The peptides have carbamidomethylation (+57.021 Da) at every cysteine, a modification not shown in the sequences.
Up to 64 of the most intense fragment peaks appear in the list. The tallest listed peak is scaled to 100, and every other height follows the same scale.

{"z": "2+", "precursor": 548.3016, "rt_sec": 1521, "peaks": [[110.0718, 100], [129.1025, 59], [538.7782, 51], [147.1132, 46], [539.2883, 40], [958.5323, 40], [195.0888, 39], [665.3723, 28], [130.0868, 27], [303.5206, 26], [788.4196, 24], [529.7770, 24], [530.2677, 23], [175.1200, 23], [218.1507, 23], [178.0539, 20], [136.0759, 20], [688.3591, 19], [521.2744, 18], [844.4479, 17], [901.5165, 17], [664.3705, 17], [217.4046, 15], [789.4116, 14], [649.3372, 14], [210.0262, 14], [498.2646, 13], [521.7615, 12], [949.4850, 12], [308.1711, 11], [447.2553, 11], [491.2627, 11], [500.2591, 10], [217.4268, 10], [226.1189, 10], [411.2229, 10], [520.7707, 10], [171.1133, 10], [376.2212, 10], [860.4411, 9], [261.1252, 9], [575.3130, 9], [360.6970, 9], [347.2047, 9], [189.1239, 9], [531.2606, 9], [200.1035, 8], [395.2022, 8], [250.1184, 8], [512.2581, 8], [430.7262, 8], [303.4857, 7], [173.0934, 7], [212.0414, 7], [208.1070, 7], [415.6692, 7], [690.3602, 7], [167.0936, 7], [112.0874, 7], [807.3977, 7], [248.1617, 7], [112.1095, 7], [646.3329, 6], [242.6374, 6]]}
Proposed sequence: HGINVQASAAK
Confidence: confident
PTMs: none | Theoretical neutral mass: 1094.5833 Da | Precursor error: +4.9 ppm | Explained intensity: 53% | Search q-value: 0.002 | Protein match: Argininosuccinate synthase (argG, A0ABT6TX54) | Neutral mass: 1094.589 Da
Ion assignments: [(110.07, "imm H"), (129.10, "y1-18"), (147.11, "y1"), (539.29, "precursor-18^2+"), (958.53, "y10"), (195.09, "b2"), (130.09, "y1-17"), (788.42, "y8"), (218.15, "y2"), (521.27, "b5"), (901.52, "y9"), (789.41, "b8-18"), (649.34, "b6"), (949.49, "b10"), (308.17, "b3"), (447.26, "y5"), (171.11, "int GI"), (376.22, "y4"), (860.44, "b9-18"), (575.31, "y6"), (360.70, "b7^2+"), (200.10, "int QA"), (395.20, "b8-18^2+"), (430.73, "b9-18^2+"), (167.09, "a2"), (807.40, "b8")]

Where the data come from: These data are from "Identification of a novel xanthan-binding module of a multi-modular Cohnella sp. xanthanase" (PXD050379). Organism: Cohnella sp. Sample details: strain: 56 VKM B-36720; genome: JAZDQE000000000; material: culture supernatant (secretome); extract: in-gel tryptic digest. The protein sample was treated with trypsin for digestion. MS instrument: Q Exactive HF | fragmentation: HCD.